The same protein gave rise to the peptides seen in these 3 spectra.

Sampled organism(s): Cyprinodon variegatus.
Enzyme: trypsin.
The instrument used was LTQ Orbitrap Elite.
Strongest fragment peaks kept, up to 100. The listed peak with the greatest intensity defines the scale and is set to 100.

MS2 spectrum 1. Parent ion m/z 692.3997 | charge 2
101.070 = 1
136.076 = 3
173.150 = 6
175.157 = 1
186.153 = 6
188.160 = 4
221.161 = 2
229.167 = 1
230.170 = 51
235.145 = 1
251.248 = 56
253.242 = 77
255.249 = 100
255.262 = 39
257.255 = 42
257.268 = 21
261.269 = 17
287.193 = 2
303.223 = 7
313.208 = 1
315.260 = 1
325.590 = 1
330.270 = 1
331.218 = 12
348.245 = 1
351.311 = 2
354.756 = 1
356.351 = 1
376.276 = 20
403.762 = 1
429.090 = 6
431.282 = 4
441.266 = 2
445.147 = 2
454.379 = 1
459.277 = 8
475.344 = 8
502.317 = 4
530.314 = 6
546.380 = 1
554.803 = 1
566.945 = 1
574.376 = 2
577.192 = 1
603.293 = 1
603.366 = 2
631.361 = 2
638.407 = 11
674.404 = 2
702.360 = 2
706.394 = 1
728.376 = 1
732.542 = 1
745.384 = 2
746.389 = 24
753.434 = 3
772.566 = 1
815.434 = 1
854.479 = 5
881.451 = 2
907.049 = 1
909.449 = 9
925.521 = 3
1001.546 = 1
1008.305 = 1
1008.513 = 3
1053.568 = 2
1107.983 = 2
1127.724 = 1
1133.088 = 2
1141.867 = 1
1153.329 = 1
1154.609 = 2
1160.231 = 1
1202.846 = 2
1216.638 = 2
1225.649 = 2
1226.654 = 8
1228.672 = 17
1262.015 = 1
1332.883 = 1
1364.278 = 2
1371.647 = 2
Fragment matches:
- 101.070: Q immonium
- 136.076: Y immonium
- 230.170: whole tag
- 303.223: a_1
- 331.218: b_1
- 376.276: y_1
- 431.282: a_2
- 441.266: b_2-H2O
- 459.277: b_2
- 475.344: y_2
- 502.317: a_3
- 530.314: b_3
- 603.366: a_4
- 631.361: b_4
- 638.407: y_3
- 728.376: b_5-H2O
- 746.389: b_5
- 753.434: y_4
- 854.479: y_5
- 881.451: a_6
- 909.449: b_6
- 925.521: y_6
- 1008.513: b_7
- 1053.568: y_7
Candidates:
1) (+229.16)-TQATDYVK(+229.16)	99%

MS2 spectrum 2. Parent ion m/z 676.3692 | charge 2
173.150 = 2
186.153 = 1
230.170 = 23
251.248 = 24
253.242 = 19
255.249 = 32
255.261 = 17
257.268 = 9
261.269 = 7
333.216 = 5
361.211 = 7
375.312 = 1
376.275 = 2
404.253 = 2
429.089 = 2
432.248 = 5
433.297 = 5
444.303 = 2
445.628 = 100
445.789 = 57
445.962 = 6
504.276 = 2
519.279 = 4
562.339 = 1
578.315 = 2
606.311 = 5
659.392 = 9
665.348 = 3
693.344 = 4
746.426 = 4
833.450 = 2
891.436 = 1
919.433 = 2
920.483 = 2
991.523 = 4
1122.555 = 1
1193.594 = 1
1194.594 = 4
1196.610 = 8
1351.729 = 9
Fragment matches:
- 230.170: whole tag
- 333.216: a_1
- 361.211: b_1
- 376.275: y_1
- 404.253: a_2
- 432.248: b_2
- 433.297: y_2
- 519.279: b_3
- 562.339: y_3
- 578.315: a_4
- 606.311: b_4
- 659.392: y_4
- 665.348: a_5
- 693.344: b_5
- 746.426: y_5
- 833.450: y_6
- 919.433: b_7
- 920.483: y_7
- 991.523: y_8
- 1351.729: prec
Candidates:
1) (+229.16)-MASSSPEGK(+229.16)	99%

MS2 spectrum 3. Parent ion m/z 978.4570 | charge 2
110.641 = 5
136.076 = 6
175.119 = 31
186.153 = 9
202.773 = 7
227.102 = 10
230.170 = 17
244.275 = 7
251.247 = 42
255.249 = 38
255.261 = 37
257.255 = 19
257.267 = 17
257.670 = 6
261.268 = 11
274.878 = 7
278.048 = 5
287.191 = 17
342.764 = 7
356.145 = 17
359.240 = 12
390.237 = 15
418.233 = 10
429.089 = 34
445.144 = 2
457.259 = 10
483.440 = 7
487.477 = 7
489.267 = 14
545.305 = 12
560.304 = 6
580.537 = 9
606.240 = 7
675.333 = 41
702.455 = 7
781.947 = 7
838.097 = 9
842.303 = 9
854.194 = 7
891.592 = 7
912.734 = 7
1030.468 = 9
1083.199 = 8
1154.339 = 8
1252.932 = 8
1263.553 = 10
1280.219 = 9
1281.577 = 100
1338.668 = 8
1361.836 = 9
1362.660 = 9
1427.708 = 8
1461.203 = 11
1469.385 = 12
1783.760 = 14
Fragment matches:
- 136.076: Y immonium
- 175.119: y_1
- 230.170: whole tag
- 287.191: b_1
- 356.145: int PEE
- 359.240: y_3
- 390.237: a_2
- 418.233: b_2
- 489.267: b_3
- 545.305: y_5
- 560.304: b_4
- 606.240: int PEEYS
- 675.333: b_5
- 1030.468: b_8
- 1281.577: y_11
Candidates:
1) (+229.16)-GMAADPEEYSMGELAR	99%

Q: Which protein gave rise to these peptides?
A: NADPH--cytochrome P450 reductase (POR, A0A3Q2CN51).

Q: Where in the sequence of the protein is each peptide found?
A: GMAADPEEYSMGELAR (109-124), MASSSPEGK (406-414), TQATDYVK (655-662).

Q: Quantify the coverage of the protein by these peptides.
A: Sequence coverage is 5% (33 of 676 residues).